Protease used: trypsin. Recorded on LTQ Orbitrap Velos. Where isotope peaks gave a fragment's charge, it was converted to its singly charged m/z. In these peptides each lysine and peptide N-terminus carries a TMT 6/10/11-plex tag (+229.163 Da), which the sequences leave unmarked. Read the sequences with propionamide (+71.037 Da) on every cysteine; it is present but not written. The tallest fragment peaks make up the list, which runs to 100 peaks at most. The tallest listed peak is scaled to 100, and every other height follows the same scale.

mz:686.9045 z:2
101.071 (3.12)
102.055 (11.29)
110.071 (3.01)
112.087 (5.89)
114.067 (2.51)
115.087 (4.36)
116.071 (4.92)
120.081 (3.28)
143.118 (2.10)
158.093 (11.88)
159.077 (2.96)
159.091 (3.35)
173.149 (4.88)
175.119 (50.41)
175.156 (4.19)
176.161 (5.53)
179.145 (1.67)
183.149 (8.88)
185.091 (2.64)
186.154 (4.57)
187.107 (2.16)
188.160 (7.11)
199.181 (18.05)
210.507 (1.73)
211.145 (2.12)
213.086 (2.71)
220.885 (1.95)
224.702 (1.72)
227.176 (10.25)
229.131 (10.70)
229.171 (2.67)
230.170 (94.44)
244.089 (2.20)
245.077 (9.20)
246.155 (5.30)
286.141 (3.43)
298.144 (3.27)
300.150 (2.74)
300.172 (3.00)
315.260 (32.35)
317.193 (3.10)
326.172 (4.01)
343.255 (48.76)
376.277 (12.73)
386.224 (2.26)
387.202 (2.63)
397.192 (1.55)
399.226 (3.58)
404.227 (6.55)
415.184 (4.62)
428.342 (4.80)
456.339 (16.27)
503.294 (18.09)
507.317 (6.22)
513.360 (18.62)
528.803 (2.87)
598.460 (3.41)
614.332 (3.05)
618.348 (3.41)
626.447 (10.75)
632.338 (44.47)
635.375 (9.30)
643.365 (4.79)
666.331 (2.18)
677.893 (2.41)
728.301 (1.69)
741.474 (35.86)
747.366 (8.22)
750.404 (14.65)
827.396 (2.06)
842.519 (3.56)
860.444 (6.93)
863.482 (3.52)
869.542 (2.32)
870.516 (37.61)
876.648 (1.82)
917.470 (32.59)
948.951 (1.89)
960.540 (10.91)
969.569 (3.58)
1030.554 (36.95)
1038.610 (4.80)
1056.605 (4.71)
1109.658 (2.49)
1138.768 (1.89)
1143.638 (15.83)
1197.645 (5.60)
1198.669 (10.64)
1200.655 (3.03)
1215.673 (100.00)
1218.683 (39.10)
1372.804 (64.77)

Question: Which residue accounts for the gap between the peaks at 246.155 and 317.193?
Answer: The gap comes to 71.038. The residue that fits is alanine (A), residue mass 71.037.

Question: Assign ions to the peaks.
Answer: y1 +R (175.119), y2 +A (246.155), y3 +A (317.193), y4 +S (404.227), y5 +V (503.294), y6 +E (632.338), y7 +D (747.366), y8 +I (860.444), y9 +G (917.470), y10 +I (1030.554), b1 +L (343.255), b2 +I (456.339), b3 +G (513.360), b4 +I (626.447), b5 +D (741.474), b6 +E (870.516), b8 +VS (1056.605), y1-NH3 (158.093), y2-NH3 (229.131), y4-NH3 (387.202), y6-H2O (614.332), b8-H2O (1038.610), a1 (315.260), a2 (428.342), a6 (842.519), p-H2O++ (677.893), p (1372.804), SA internal (159.077), VS internal (187.107), DE internal (245.077), GID internal (286.141), IGID internal (399.226), GIDE internal (415.184), imm. E (102.055), imm. R-NH3 (112.087), tag ion (230.170)

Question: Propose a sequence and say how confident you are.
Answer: LIGIDEVSAAR (almost certain, 99%)